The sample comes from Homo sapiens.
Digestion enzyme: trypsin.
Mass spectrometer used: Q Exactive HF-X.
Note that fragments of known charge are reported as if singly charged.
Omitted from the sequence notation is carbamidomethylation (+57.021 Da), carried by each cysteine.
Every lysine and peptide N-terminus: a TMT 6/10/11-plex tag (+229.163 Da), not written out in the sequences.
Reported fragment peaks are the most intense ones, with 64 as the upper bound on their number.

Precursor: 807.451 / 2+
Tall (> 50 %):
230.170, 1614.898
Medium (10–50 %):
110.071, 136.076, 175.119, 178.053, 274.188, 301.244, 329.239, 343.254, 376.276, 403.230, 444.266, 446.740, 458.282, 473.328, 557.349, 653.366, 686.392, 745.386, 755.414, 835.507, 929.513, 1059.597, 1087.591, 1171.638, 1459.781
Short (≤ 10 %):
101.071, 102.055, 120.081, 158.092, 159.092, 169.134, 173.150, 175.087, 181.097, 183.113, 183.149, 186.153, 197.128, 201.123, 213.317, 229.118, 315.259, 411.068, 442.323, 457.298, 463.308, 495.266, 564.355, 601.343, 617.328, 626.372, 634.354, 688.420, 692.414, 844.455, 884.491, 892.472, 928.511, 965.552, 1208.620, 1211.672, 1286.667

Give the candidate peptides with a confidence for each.
IDLEPTVVDEVR (very high, 99%)

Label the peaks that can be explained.
102.055  imm(E)
158.092  y1-NH3
175.119  y1
230.170  tag ion
274.188  y2
315.259  a1
343.254  b1
403.230  y3
458.282  b2
617.328  y5
1211.672  b9

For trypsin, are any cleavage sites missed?
No.

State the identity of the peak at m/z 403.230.
The peak at m/z 403.230 comes from y3, that is, the last 3 residues (EVR), charge 1+.

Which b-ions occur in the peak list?
b1, b2 and b9.

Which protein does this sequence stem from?
Tubulin alpha-8 chain (TUBA8, Q9NY65), residues 68 to 79.